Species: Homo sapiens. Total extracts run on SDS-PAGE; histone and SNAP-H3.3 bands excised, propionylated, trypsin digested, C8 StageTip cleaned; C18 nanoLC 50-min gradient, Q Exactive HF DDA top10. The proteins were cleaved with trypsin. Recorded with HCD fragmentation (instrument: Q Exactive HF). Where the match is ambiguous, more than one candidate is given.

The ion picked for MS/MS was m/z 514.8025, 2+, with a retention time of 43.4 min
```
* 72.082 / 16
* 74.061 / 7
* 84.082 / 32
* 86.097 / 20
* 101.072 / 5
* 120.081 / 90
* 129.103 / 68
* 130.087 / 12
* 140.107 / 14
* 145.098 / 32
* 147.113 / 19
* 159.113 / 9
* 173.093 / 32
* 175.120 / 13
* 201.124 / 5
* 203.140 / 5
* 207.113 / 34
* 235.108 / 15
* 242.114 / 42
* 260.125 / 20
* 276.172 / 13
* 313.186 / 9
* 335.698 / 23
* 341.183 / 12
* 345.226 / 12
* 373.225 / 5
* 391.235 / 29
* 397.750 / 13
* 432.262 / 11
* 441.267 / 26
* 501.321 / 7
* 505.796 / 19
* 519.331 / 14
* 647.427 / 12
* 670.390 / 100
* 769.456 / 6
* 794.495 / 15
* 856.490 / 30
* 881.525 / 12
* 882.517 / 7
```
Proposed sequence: FSFKKPFK
Est. probability: 99%
Modifications: none; Molecular formula: C53H77N11O10; Calculated mass: 1027.5855 Da; Precursor mass error: +4.8 ppm; Intensity explained: 51%; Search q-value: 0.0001; Protein match: MARCKS-related protein (MARCKSL1, P49006); Location: 92-99; Species: Homo sapiens; Stretches of unproven order: P6-F7
Marked peaks:
```
* 72.082 / 16 (?)
* 74.061 / 7 (?)
* 84.082 / 32 (imm K-17)
* 86.097 / 20 (?)
* 101.072 / 5 (?)
* 120.081 / 90 (imm F)
* 129.103 / 68 (y1-18)
* 130.087 / 12 (y1-17)
* 140.107 / 14 (?)
* 145.098 / 32 (?)
* 147.113 / 19 (y1)
* 159.113 / 9 (?)
* 173.093 / 32 (?)
* 175.120 / 13 (?)
* 201.124 / 5 (?)
* 203.140 / 5 (?)
* 207.113 / 34 (a2)
* 235.108 / 15 (b2)
* 242.114 / 42 (?)
* 260.125 / 20 (?)
* 276.172 / 13 (y2-18)
* 313.186 / 9 (?)
* 335.698 / 23 (?)
* 341.183 / 12 (?)
* 345.226 / 12 (?)
* 373.225 / 5 (y3-18)
* 391.235 / 29 (y3)
* 397.750 / 13 (y6(2+))
* 432.262 / 11 (y7-18(2+))
* 441.267 / 26 (y7(2+))
* 501.321 / 7 (y4-18)
* 505.796 / 19 (precursor-18(2+))
* 519.331 / 14 (y4)
* 647.427 / 12 (y5)
* 670.390 / 100 (?)
* 769.456 / 6 (?)
* 794.495 / 15 (y6)
* 856.490 / 30 (?)
* 881.525 / 12 (y7)
* 882.517 / 7 (?)
```
Apparently also in the isolation window: TASVPLDAVR/2 at m/z 514.79, with 173.093 [b2], 175.120 [y1], 260.125 [b3], 345.226 [y3], 670.390 [y6], 769.456 [y7], 856.490 [y8]